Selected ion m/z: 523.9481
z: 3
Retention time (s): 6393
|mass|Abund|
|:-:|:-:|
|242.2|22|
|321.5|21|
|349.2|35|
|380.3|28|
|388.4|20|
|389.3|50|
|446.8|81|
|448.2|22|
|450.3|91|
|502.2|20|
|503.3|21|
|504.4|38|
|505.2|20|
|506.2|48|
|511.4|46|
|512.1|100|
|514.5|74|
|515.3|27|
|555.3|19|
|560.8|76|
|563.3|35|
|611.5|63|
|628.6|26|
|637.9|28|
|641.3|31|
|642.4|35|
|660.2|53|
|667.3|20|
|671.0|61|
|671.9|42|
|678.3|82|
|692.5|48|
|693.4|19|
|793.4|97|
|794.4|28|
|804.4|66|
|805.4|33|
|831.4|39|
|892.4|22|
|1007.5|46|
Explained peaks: 349.2 = y2; 450.3 = y3; 563.3 = y4; 678.3 = y5; 389.3 = y6(2+); 637.9 = y11(2+); 793.4 = b8; 892.4 = b9; 446.8 = b9(2+); 1007.5 = b10; 504.4 = b10(2+); 560.8 = b11(2+); 611.5 = b12(2+); 388.4 = b8-H2O(2+); 794.4 = b8 iso1
Candidate peptides:
#1 VPVPDVSVVDLTC[Propionamide]R - 40%
Neutral mass: 1568.822 Da

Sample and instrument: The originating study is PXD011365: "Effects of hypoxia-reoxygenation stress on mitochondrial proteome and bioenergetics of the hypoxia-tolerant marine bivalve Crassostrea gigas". Biological source: Magallana gigas. Protease for the digest: trypsin. Fragmented by CID. Fragment tolerance: 0.5 m/z.